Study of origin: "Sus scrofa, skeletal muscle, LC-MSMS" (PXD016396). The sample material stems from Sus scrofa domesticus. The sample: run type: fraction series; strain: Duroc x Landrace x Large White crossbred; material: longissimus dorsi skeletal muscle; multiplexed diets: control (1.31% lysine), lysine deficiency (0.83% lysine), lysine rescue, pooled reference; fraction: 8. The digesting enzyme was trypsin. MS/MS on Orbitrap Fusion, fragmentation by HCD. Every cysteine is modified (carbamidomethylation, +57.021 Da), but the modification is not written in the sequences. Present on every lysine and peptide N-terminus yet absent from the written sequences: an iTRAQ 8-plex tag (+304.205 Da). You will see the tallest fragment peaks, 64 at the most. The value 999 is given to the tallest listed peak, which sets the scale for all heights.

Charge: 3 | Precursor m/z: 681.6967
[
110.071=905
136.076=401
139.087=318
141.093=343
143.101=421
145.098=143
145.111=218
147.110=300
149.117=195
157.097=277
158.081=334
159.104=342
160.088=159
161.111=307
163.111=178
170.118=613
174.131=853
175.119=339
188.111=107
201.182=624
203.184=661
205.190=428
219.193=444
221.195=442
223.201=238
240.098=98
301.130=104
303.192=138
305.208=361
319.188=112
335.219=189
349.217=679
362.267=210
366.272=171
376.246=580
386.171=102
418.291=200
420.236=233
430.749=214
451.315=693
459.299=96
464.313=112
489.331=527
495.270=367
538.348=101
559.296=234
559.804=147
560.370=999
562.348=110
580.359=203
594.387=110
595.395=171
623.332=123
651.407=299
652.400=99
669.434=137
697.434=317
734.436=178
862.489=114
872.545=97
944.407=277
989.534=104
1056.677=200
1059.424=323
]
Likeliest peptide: AIAHYEQQM[Oxidation]AEK
Match probability: 0.99
Other possibilities: none in contention
Modifications: oxidation on M9
Chemical formula: C75[13C]14H143N23[15N]2O27S
Mass error: -1.6 ppm
Share of listed intensity explained: 38%
Bond coverage: 11 of 11
From protein: Guanylate binding protein 1 (GBP1, W5TZE9)
Residues: 328-339
Taxon: Sus scrofa
Order not shown by the fragments: none
Peak identities: 451.315 = y1+ | 580.359 = y2+ | 651.407 = y3+ | 376.246 = b1+ | 489.331 = b2+ | 560.370 = b3+ | 697.434 = b4+ | 349.217 = b4++ | 430.749 = b5++ | 989.534 = b6+ | 495.270 = b6++ | 559.296 = b7++ | 623.332 = b8++ | 562.348 = y2-H2O+ | 734.436 = y4-CH4SO+ | 862.489 = y5-CH4SO+ | 669.434 = a4+ | 110.071 = immonium H | 136.076 = immonium Y